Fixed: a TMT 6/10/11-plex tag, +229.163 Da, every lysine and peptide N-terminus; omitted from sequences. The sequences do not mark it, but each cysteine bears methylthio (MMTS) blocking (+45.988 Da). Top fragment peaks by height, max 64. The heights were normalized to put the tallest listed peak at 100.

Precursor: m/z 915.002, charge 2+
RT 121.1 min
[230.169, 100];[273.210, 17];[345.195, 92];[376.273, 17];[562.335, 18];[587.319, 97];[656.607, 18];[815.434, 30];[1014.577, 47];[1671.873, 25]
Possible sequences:
  DIEVEPVQQGEK - good
Modified residues: only the fixed ones; Formula: C74[13C]8H135N17[15N]2O27; Monoisotopic mass: 1827.9984 Da; Matched intensity: 87%; Bond coverage: 5 of 11; Observed mass: 1827.989 Da
Ions assigned: 376.273 = y1, 562.335 = y3, 1014.577 = y7, 345.195 = b1, 587.319 = b3, 815.434 = b5, 230.169 = intact tag

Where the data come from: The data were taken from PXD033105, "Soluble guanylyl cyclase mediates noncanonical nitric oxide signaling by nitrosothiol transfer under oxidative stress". Species in the dataset: Mus musculus and Rattus norvegicus. For digestion, trypsin was used. These spectra were measured on Q Exactive HF.